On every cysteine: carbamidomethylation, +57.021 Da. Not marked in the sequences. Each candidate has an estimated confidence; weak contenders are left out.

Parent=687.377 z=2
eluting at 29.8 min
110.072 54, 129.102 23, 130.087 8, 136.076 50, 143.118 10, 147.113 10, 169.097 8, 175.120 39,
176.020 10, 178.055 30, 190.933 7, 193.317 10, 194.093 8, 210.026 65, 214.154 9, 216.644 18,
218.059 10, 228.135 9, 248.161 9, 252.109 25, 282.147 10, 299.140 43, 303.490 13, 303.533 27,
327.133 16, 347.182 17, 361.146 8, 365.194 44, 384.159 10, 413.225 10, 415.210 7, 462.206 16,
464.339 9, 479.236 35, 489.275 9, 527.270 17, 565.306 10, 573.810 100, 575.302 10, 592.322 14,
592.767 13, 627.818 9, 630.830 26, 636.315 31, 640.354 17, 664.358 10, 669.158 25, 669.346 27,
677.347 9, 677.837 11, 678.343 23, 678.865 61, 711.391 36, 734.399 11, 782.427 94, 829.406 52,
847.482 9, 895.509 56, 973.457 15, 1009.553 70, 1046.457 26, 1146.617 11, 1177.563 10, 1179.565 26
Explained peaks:
175.120 y1+
413.225 y3+
527.270 y4+
640.354 y5+
711.391 y6+
782.427 y7+
895.509 y8+
1009.553 y9+
1146.617 y10+
573.810 y10++
630.830 y11++
228.135 b2+
365.194 b3+
479.236 b4+
592.322 b5+
734.399 b7+
847.482 b8+
347.182 b3-H2O+
462.206 b4-NH3+
575.302 b5-NH3+
678.865 precursor-NH3++
252.109 internal NH
110.072 immonium H
Ranking: {"INHNIAALNTHR": "99%"}
Theoretical neutral mass: 1372.7324 Da; Backbone bonds with an ion: 10 of 11; Source protein: Flagellin (KB449_35815, A0ABT6TU15); Location: 3-14; Precursor neutral mass: 1372.739 Da

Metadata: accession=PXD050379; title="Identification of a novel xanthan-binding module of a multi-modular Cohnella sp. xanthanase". Material from Cohnella sp. was analysed. Conditions of this sample: strain: 56 VKM B-36720; genome: JAZDQE000000000; material: culture supernatant (secretome); extract: in-gel tryptic digest. Digestion: trypsin. MS2 spectra: HCD, acquired on Q Exactive HF.